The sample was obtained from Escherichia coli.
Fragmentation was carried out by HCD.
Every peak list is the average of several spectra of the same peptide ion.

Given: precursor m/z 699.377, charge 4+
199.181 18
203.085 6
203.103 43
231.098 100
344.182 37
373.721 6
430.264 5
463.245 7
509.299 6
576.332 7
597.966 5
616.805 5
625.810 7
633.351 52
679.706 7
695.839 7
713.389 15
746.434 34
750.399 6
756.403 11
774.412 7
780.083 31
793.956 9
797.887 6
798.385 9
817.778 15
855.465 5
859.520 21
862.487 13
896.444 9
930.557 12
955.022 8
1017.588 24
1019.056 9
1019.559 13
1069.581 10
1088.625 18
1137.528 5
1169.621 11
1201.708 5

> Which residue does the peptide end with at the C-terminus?
R (arginine).

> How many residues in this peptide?
Residue count: 28.

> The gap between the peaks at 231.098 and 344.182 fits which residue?
The gap equals 113.084 and corresponds to leucine or isoleucine (L/I), which has a residue mass of 113.084.

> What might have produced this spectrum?
TEIIAETGAGQHGVASALASALLGLKC[Carbamidomethyl]R
Confidence: 0.99

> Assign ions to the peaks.
b2 231.098 | y5 633.351 | a2 203.103 | b3 344.182 | y6 746.434 | y24+++ 780.083 | y9 1017.588 | y7 859.520 | y10 1088.625 | y22+++ 713.389 | y25+++ 817.778 | y17++ 862.487 | y21++ M+1 1019.559 | y8 930.557 | y23+++ 756.403 | y24++ 1169.621 | y22++ 1069.581 | y21++ 1019.056 | y16++ 793.956 | y19++ 955.022 | y3 463.245 | y21+++ 679.706 | y4 576.332 | y6++ 373.721 | y9++ 509.299 | y26+++ 855.465 | y7++ 430.264 | y11 1201.708

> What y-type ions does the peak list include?
y3, y4, y5, y6, y7, y8, y9, y10, y11, y16, y17, y19, y21, y22, y23, y24, y25 and y26.

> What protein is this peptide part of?
Tryptophan synthase beta chain (trpB, P0A879), residues 104 to 131.

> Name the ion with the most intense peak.
m/z 231.098 represents b2, namely the first 2 residues (TE), charge 1+.

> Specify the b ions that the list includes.
b2 and b3.